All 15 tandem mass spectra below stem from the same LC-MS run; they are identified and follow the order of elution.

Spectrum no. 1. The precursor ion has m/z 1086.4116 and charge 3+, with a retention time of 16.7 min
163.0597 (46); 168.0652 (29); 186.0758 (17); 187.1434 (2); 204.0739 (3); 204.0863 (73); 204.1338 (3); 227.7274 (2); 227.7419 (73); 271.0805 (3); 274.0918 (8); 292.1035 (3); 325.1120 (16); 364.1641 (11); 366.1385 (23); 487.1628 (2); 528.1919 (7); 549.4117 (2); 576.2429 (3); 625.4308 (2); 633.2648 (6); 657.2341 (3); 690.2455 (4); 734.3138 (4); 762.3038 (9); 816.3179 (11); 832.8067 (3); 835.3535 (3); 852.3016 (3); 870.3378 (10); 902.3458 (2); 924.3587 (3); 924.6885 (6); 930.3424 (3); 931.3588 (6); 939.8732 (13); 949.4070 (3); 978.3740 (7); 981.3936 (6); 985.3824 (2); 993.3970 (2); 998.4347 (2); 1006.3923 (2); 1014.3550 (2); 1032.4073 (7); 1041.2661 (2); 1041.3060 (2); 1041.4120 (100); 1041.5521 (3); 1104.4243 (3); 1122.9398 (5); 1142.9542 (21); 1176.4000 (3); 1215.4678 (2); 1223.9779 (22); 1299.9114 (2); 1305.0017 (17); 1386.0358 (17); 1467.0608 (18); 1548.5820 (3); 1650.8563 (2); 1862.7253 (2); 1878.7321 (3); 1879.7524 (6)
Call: LTC(cam)EC(cam)EHNTTGPDC(cam)GK, glycosylated (about 1378 Da of glycan, composition uncertain) (confidence 90%)
Assignments:
- 1041.4120: Y1++
- 204.0863: HexNAc oxonium
- 168.0652: HexNAc-2H2O oxonium
- 366.1385: HexHexNAc oxonium
- 1223.9779: Y3++
- 1142.9542: Y2++
- 1386.0358: Y5++
- 1305.0017: Y4++
- 186.0758: HexNAc-H2O oxonium
- 939.8732: Y0++
- 364.1641: y3+
- 816.3179: Y3+++
- 870.3378: Y4+++
- 762.3038: Y2+++
- 528.1919: Hex2HexNAc oxonium
- 633.2648: y6+
- 924.6885: Y5+++ isotope
- 734.3138: y7+
- 930.3424: b7+
- 576.2429: y5+
- 204.1338: y2+
- 835.3535: y8+
- 924.3587: Y5+++
- 949.4070: y9+
- 832.8067: y14++
- 1878.7321: Y0+
- 187.1434: a2+
- 902.3458: a7+

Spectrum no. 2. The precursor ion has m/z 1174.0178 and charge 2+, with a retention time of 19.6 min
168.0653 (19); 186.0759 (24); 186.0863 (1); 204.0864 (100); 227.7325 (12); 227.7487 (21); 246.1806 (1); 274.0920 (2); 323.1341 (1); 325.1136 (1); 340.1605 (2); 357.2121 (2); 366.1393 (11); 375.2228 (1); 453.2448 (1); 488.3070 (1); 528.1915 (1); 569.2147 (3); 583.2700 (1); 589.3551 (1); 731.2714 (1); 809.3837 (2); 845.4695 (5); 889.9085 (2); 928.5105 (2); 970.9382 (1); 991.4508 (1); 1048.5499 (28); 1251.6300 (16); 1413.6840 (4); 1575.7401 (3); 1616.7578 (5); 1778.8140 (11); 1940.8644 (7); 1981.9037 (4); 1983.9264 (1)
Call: AN(HexNAc5Hex3)ATIEVK (confidence 90%)
Modified residues: an N-glycan of composition HexNAc5Hex3 on N2
Elemental formula: C94H159N15O53
Error: +0.1 ppm
Assignments:
- 204.0864: HexNAc oxonium
- 1048.5499: Y1+
- 186.0759: HexNAc-H2O oxonium
- 168.0653: HexNAc-2H2O oxonium
- 1251.6300: Y2+
- 366.1393: HexHexNAc oxonium
- 845.4695: Y0+
- 1413.6840: Y3+
- 1575.7401: Y4+
- 340.1605: b4-H2O+
- 357.2121: y3-H2O+
- 583.2700: b6-NH3+
- 453.2448: b5-H2O+
- 528.1915: Hex2HexNAc oxonium
- 375.2228: y3+
- 488.3070: y4+
- 246.1806: y2+
- 589.3551: y5+
- 186.0863: b2+

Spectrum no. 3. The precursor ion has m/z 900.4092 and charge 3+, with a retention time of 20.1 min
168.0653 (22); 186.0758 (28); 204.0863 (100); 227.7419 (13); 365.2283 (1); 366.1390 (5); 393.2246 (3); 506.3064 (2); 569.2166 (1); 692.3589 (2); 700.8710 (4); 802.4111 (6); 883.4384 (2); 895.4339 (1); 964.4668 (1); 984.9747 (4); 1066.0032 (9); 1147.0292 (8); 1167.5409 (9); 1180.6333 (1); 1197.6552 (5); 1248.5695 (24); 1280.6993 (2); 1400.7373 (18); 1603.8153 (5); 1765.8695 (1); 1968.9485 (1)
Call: VGVHIN(HexNAc5Hex3)TTQTK (confidence 90%)
Modified residues: an N-glycan of composition HexNAc5Hex3 on N6
Elemental formula: C109H183N21O57
Error: -0.3 ppm
Assignments:
- 204.0863: HexNAc oxonium
- 186.0758: HexNAc-H2O oxonium
- 168.0653: HexNAc-2H2O oxonium
- 1400.7373: Y1+
- 802.4111: Y2++
- 1197.6552: Y0+
- 366.1390: HexHexNAc oxonium
- 1603.8153: Y2+
- 700.8710: Y1++
- 393.2246: b4+
- 883.4384: Y3++
- 692.3589: y6+
- 506.3064: b5+
- 1765.8695: Y3+
- 365.2283: a4+
- 964.4668: Y4++

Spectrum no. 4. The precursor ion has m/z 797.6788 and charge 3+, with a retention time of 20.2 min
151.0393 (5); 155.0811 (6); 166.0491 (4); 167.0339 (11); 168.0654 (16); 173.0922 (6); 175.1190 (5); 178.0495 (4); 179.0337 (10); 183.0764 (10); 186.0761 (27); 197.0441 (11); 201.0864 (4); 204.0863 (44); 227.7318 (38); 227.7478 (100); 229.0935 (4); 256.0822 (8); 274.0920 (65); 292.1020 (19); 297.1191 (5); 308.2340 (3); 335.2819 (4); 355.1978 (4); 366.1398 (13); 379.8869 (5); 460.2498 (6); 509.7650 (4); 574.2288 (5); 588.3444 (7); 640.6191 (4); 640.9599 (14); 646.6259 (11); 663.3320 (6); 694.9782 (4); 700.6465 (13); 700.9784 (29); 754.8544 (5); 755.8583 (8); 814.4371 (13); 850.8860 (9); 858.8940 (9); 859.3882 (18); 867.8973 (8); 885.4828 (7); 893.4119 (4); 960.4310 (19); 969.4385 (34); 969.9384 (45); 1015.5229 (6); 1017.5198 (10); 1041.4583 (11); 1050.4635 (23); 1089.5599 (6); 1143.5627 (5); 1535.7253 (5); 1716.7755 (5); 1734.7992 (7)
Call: EANNYEEAPEKPTSR + O-linked sugar of composition HexNAc1Hex1NeuAc1 (+656.228 Da) (site open) (confidence 90%)
Assignments:
- 274.0920: NeuAc-H2O oxonium
- 969.9384: Y1++ isotope
- 204.0863: HexNAc oxonium
- 969.4385: Y1++
- 186.0761: HexNAc-H2O oxonium
- 292.1020: NeuAc oxonium
- 168.0654: HexNAc-2H2O oxonium
- 366.1398: HexHexNAc oxonium
- 814.4371: y7+
- 646.6259: Y1+++
- 183.0764: b2-H2O+
- 867.8973: Y0++
- 1734.7992: Y0+
- 885.4828: y8+
- 588.3444: y5+
- 460.2498: y4+
- 173.0922: a2+
- 574.2288: b5-H2O+
- 1143.5627: y10+
- 297.1191: b3-H2O+
- 175.1190: y1+
- 355.1978: internal-PEK
- 201.0864: b2+

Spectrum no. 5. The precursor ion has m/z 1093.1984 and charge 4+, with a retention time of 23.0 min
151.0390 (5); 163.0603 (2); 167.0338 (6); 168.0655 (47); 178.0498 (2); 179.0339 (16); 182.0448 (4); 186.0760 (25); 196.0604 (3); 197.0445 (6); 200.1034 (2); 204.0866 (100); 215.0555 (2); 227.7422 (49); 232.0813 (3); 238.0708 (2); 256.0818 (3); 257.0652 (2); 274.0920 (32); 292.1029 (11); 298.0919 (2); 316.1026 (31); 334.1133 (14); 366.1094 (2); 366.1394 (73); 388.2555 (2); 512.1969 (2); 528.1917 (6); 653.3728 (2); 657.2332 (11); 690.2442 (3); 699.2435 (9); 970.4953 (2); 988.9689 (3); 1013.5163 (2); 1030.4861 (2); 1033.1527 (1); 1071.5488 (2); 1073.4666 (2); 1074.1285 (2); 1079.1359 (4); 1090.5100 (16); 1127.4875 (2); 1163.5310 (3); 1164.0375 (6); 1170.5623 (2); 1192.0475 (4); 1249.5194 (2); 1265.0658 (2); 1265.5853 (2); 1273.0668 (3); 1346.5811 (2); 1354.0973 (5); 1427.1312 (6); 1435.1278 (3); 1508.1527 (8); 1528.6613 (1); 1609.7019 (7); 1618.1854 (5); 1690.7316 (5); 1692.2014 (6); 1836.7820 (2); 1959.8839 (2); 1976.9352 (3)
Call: AQEAGYTN(HexNAc5Hex4Fuc1NeuAc2)ATTTDQHGLAK at M+1 (confidence 90%)
Modified residues: an N-glycan of composition HexNAc5Hex4Fuc1NeuAc2 on N8
Elemental formula: C174H278N32O97
Assignments:
- 204.0866: HexNAc oxonium
- 366.1394: HexHexNAc oxonium
- 168.0655: HexNAc-2H2O oxonium
- 274.0920: NeuAc-H2O oxonium
- 186.0760: HexNAc-H2O oxonium
- 1090.5100: Y1++
- 657.2332: HexHexNAcNeuAc oxonium
- 292.1029: NeuAc oxonium
- 528.1917: Hex2HexNAc oxonium
- 1164.0375: Y1+Fuc++ isotope
- 1354.0973: Y4++
- 1192.0475: Y2++
- 1435.1278: Y5++
- 988.9689: Y0++
- 1273.0668: Y3++
- 1163.5310: Y1+Fuc++
- 1976.9352: Y0+
- 512.1969: HexHexNAcFuc oxonium
- 970.4953: y9+
- 200.1034: b2+
- 653.3728: y6+
- 388.2555: y4+
- 1071.5488: y10+

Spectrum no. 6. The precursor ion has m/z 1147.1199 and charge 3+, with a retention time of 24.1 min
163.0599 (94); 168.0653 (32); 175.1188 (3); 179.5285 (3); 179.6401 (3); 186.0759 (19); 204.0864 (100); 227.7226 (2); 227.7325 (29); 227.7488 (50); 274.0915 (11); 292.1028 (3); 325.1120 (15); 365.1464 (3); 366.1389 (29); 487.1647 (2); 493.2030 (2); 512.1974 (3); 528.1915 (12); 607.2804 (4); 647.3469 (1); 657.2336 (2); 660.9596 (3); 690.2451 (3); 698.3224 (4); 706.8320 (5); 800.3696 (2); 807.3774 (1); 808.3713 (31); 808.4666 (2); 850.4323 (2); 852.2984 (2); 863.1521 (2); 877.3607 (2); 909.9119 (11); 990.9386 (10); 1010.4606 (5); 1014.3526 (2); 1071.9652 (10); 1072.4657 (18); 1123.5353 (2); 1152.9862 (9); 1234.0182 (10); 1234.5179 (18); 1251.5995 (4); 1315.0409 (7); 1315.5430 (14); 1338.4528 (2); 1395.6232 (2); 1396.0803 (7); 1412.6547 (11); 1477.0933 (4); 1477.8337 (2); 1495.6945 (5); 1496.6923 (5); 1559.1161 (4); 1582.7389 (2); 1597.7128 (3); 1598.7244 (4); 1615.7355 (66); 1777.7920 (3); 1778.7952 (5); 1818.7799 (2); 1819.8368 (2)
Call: NSYQLC(cam)SNGTLR carrying about 2027 Da of N-glycan of unsettled composition (confidence 90%)
Assignments:
- 204.0864: HexNAc oxonium
- 1615.7355: Y1+
- 168.0653: HexNAc-2H2O oxonium
- 808.3713: Y1++
- 366.1389: HexHexNAc oxonium
- 186.0759: HexNAc-H2O oxonium
- 1072.4657: Y4++ isotope
- 528.1915: Hex2HexNAc oxonium
- 1412.6547: Y0+
- 909.9119: Y2++
- 990.9386: Y3++
- 1071.9652: Y4++
- 1152.9862: Y5++
- 706.8320: Y0++
- 175.1188: y1+
- 365.1464: b3+
- 660.9596: Y3+++
- 493.2030: b4+
- 647.3469: y6+
- 807.3774: y7+

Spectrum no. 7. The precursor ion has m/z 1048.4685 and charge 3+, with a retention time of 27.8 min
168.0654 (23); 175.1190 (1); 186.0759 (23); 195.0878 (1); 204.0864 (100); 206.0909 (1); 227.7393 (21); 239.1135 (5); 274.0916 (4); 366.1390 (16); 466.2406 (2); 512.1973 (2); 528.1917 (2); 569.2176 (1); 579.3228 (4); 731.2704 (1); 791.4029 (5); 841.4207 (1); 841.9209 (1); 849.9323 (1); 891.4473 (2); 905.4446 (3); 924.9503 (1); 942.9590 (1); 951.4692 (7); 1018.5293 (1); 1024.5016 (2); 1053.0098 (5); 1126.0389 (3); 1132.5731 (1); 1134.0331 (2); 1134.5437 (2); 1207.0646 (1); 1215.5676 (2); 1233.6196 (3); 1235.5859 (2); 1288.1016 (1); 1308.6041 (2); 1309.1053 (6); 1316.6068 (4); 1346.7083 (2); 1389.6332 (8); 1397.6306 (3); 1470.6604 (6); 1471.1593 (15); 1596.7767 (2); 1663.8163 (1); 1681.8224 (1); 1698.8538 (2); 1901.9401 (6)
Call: THN(HexNAc4Hex3Fuc1)LTNLNPDLQYR (confidence 90%)
Modified residues: an N-glycan of composition HexNAc4Hex3Fuc1 on N3
Elemental formula: C129H207N27O63
Error: +0.4 ppm
Assignments:
- 204.0864: HexNAc oxonium
- 168.0654: HexNAc-2H2O oxonium
- 186.0759: HexNAc-H2O oxonium
- 366.1390: HexHexNAc oxonium
- 951.4692: Y1++
- 1901.9401: Y1+
- 791.4029: y6+
- 239.1135: b2+
- 1053.0098: Y2++
- 579.3228: y4+
- 1126.0389: Y2+Fuc++
- 1233.6196: b11+
- 905.4446: y7+
- 1134.5437: Y3++ isotope
- 1698.8538: Y0+
- 512.1973: HexHexNAcFuc oxonium
- 1346.7083: y11+
- 528.1917: Hex2HexNAc oxonium
- 1024.5016: Y1+Fuc++
- 466.2406: b4+
- 1134.0331: Y3++
- 1018.5293: y8+
- 175.1190: y1+
- 1132.5731: y9+
- 849.9323: Y0++

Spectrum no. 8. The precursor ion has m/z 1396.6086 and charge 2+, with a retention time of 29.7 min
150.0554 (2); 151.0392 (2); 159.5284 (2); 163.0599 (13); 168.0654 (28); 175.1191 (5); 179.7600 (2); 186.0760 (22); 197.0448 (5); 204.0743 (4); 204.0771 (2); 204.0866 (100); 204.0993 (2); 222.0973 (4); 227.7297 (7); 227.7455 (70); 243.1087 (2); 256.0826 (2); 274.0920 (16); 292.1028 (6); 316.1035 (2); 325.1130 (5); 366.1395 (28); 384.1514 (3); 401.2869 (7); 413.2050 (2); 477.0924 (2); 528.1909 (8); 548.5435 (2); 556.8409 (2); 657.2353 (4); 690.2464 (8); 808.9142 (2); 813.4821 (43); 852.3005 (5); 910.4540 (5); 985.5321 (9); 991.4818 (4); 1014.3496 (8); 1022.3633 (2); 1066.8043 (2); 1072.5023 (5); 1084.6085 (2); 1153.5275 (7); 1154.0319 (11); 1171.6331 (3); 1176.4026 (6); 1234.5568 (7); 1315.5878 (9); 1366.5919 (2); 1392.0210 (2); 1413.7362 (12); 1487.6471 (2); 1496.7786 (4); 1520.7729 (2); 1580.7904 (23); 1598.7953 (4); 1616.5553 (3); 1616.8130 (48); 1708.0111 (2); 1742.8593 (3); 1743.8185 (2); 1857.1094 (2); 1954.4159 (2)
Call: NQSVGDPTVDLIR, glycosylated (about 1378 Da of glycan, composition uncertain) (confidence 90%)
Assignments:
- 204.0866: HexNAc oxonium
- 1616.8130: Y1+
- 813.4821: y7+
- 366.1395: HexHexNAc oxonium
- 168.0654: HexNAc-2H2O oxonium
- 186.0760: HexNAc-H2O oxonium
- 1413.7362: Y0+
- 1154.0319: Y5++ isotope
- 985.5321: y9+
- 528.1909: Hex2HexNAc oxonium
- 1153.5275: Y5++
- 401.2869: y3+
- 1072.5023: Y4++
- 175.1191: y1+
- 910.4540: Y2++
- 991.4818: Y3++
- 1171.6331: y11+
- 808.9142: Y1++
- 413.2050: internal-DPTV
- 1084.6085: y10+
- 243.1087: b2+

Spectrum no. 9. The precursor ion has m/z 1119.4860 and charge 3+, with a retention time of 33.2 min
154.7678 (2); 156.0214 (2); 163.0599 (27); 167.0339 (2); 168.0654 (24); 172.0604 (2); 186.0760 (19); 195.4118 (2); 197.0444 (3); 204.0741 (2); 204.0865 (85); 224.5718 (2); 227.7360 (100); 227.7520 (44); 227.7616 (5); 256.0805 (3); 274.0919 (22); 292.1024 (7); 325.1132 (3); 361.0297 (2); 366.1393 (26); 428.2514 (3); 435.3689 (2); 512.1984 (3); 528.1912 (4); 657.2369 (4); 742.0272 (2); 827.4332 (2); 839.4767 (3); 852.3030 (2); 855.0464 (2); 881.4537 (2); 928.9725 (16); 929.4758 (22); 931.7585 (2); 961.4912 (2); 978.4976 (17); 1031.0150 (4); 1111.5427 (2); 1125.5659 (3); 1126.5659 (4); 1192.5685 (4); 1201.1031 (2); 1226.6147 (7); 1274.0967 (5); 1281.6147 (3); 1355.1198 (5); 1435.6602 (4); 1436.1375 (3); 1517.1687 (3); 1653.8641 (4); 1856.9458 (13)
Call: LTNVTFPTGQVSSFR carrying about 1703 Da of N-glycan of unsettled composition (confidence 90%)
Assignments:
- 204.0865: HexNAc oxonium
- 366.1393: HexHexNAc oxonium
- 168.0654: HexNAc-2H2O oxonium
- 929.4758: Y1++ isotope
- 186.0760: HexNAc-H2O oxonium
- 978.4976: y9+
- 928.9725: Y1++
- 1856.9458: Y1+
- 1226.6147: y11+
- 1192.5685: Y4++
- 528.1912: Hex2HexNAc oxonium
- 1126.5659: y10+ isotope
- 1653.8641: Y0+
- 1125.5659: y10+
- 428.2514: b4+
- 1111.5427: Y3++
- 881.4537: y8+
- 827.4332: Y0++

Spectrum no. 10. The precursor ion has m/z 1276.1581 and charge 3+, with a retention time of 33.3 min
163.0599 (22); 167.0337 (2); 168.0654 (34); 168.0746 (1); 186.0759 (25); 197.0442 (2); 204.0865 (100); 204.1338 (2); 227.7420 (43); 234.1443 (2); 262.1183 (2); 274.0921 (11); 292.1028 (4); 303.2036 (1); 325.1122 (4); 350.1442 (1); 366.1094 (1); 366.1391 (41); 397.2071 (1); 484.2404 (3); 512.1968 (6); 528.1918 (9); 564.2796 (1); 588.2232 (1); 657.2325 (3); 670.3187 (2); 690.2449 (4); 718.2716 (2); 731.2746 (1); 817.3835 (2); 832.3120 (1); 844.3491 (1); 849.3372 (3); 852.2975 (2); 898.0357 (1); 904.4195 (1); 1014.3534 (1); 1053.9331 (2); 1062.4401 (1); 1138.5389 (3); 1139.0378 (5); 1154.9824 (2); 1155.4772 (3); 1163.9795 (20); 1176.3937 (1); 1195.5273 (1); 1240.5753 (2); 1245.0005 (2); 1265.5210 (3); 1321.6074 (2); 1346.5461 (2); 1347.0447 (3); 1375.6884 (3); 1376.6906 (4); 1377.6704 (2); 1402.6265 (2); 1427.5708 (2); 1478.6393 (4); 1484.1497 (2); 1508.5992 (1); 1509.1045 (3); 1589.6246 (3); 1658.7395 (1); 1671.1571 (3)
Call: QSEENFNPNC(cam)SFWSYSK with an N-glycan of about 1703 Da, composition not settled (confidence 90%)
Assignments:
- 204.0865: HexNAc oxonium
- 366.1391: HexHexNAc oxonium
- 168.0654: HexNAc-2H2O oxonium
- 186.0759: HexNAc-H2O oxonium
- 1163.9795: Y1++
- 528.1918: Hex2HexNAc oxonium
- 1347.0447: Y3++ isotope
- 1509.1045: Y5++ isotope
- 484.2404: y4+
- 1265.5210: Y2++
- 849.3372: b7+
- 1427.5708: Y4++
- 718.2716: b6-NH3+
- 670.3187: y5+
- 234.1443: y2+
- 1346.5461: Y3++
- 817.3835: y6+
- 262.1183: internal-NF
- 1062.4401: Y0++
- 898.0357: Y3+++
- 832.3120: b7-NH3+
- 904.4195: y7+
- 397.2071: y3+
- 588.2232: b5+
- 1508.5992: Y5++

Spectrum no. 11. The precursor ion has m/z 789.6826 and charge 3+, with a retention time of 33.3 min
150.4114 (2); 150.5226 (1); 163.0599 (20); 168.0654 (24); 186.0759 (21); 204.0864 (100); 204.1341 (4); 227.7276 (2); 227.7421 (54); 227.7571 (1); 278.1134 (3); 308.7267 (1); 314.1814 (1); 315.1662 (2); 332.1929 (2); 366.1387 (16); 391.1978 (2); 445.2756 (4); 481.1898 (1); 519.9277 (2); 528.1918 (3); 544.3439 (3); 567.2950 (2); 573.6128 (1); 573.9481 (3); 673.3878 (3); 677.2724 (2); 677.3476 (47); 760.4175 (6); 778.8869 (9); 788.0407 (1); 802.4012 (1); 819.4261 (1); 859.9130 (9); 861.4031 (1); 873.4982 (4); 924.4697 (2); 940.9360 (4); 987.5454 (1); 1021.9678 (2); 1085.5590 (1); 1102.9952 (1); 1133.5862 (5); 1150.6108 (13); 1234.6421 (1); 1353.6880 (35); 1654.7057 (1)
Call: YN(HexNAc2Hex5)LSEVLQGK (confidence 90%)
Modified residues: an N-glycan of composition HexNAc2Hex5 on N2
Elemental formula: C97H159N15O52
Error: +0.0 ppm
Assignments:
- 204.0864: HexNAc oxonium
- 677.3476: Y1++
- 1353.6880: Y1+
- 168.0654: HexNAc-2H2O oxonium
- 186.0759: HexNAc-H2O oxonium
- 366.1387: HexHexNAc oxonium
- 1150.6108: Y0+
- 778.8869: Y2++
- 859.9130: Y3++
- 760.4175: y7+
- 940.9360: Y4++
- 873.4982: y8+
- 445.2756: y4+
- 204.1341: y2+
- 544.3439: y5+
- 528.1918: Hex2HexNAc oxonium
- 673.3878: y6+
- 278.1134: b2+
- 573.9481: Y3+++ isotope
- 391.1978: b3+
- 332.1929: y3+
- 1021.9678: Y5++
- 315.1662: y3-NH3+
- 573.6128: Y3+++
- 819.4261: b7+
- 802.4012: b7-NH3+
- 314.1814: y3-H2O+
- 987.5454: y9+

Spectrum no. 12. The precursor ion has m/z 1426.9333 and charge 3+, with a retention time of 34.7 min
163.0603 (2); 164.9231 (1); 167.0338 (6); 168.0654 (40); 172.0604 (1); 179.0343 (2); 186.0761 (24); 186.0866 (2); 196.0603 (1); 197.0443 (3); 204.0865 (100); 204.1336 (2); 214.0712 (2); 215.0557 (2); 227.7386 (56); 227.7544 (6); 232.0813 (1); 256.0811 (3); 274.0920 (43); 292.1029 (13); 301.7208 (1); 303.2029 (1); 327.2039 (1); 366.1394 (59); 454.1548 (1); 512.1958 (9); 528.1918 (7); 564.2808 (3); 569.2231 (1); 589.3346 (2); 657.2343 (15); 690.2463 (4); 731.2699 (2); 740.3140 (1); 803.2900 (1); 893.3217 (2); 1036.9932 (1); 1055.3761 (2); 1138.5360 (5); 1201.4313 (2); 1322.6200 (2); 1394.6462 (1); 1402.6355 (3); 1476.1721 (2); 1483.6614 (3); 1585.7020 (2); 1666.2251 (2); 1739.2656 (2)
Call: VINFYAGANQSMNVTC(cam)VGK plus an N-glycan near 2206 Da; its composition is open (confidence 90%)
Assignments:
- 204.0865: HexNAc oxonium
- 366.1394: HexHexNAc oxonium
- 274.0920: NeuAc-H2O oxonium
- 168.0654: HexNAc-2H2O oxonium
- 186.0761: HexNAc-H2O oxonium
- 657.2343: HexHexNAcNeuAc oxonium
- 292.1029: NeuAc oxonium
- 512.1958: HexHexNAcFuc oxonium
- 528.1918: Hex2HexNAc oxonium
- 1138.5360: Y1++
- 564.2808: y5+
- 186.0866: internal-AN
- 204.1336: y2+
- 303.2029: y3+
- 1036.9932: Y0++
- 327.2039: b3+

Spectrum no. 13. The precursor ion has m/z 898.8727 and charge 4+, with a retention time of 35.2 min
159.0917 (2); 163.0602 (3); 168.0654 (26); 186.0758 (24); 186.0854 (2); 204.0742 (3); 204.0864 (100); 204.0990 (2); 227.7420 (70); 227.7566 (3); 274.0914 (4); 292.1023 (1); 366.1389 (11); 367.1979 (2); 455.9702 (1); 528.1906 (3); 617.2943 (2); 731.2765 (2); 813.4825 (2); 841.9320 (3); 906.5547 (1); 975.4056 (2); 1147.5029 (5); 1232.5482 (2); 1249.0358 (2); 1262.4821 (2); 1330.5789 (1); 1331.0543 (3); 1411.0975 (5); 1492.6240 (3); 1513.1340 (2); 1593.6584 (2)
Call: LDWLGNC(cam)SGLNDESYGYK carrying about 1502 Da of N-glycan of unsettled composition (confidence 90%)
Assignments:
- 204.0864: HexNAc oxonium
- 168.0654: HexNAc-2H2O oxonium
- 186.0758: HexNAc-H2O oxonium
- 366.1389: HexHexNAc oxonium
- 1147.5029: Y1++
- 1411.0975: Y4++
- 528.1906: Hex2HexNAc oxonium
- 367.1979: y3+
- 1249.0358: Y2++
- 975.4056: y8+
- 159.0917: imm. W
- 1232.5482: y11+
- 617.2943: y5+

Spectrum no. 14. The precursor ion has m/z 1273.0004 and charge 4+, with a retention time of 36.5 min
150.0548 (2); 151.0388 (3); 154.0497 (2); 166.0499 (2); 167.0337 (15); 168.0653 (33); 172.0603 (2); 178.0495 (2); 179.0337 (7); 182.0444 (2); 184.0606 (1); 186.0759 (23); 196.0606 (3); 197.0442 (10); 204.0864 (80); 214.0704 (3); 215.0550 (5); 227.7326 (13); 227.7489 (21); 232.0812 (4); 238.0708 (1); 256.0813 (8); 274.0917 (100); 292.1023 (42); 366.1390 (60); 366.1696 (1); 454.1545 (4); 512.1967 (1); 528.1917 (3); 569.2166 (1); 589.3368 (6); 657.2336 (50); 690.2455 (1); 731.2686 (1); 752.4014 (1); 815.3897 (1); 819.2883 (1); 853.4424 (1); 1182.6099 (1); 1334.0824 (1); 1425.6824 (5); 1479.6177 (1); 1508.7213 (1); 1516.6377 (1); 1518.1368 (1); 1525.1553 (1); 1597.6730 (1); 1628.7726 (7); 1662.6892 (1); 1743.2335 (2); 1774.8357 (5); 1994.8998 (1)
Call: N(HexNAc6Hex7Fuc1NeuAc4)ESLETYPLTMK (confidence 90%)
Modified residues: an N-glycan of composition HexNAc6Hex7Fuc1NeuAc4 on N1
Elemental formula: C202H326N24O123S
Error: +0.2 ppm
Assignments:
- 274.0917: NeuAc-H2O oxonium
- 204.0864: HexNAc oxonium
- 366.1390: HexHexNAc oxonium
- 657.2336: HexHexNAcNeuAc oxonium
- 292.1023: NeuAc oxonium
- 168.0653: HexNAc-2H2O oxonium
- 186.0759: HexNAc-H2O oxonium
- 1628.7726: Y1+
- 589.3368: y5+
- 1774.8357: Y1+Fuc+
- 1425.6824: Y0+
- 528.1917: Hex2HexNAc oxonium
- 512.1967: HexHexNAcFuc oxonium
- 752.4014: y6+
- 853.4424: y7+
- 1182.6099: y10+

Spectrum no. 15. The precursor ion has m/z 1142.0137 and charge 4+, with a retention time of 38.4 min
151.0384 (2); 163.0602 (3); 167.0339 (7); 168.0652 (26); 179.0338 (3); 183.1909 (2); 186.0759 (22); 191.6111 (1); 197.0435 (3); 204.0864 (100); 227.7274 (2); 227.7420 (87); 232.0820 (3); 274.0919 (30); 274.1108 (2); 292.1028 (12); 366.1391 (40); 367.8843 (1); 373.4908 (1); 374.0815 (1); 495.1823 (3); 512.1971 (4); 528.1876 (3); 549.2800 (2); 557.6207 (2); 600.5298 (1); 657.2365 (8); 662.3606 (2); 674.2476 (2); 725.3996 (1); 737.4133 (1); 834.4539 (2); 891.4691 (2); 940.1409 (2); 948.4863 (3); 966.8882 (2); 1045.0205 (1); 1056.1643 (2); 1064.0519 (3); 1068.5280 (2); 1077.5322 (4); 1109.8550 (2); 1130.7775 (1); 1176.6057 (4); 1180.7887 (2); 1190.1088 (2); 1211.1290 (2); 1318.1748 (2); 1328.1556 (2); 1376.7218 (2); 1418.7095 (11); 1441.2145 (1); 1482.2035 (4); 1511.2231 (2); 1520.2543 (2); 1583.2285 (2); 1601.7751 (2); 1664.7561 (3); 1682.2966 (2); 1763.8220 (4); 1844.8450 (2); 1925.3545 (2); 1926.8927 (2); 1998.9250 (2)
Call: GSQGQFPLTQNVTVVEGGTAILTC(cam)R plus an N-glycan near 1931 Da; its composition is open, taking the precursor as the M+1 isotope peak (confidence 90%)
Assignments:
- 204.0864: HexNAc oxonium
- 366.1391: HexHexNAc oxonium
- 168.0652: HexNAc-2H2O oxonium
- 186.0759: HexNAc-H2O oxonium
- 1418.7095: Y1++
- 512.1971: HexHexNAcFuc oxonium
- 1176.6057: y11+
- 1077.5322: y10+
- 948.4863: y9+
- 528.1876: Hex2HexNAc oxonium
- 662.3606: y5+
- 549.2800: y4+
- 1376.7218: y13+
- 1520.2543: Y2++
- 891.4691: y8+
- 1682.2966: Y4++
- 834.4539: y7+

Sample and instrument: Proteins were cut into peptides with trypsin. Which fragmentation method? HCD.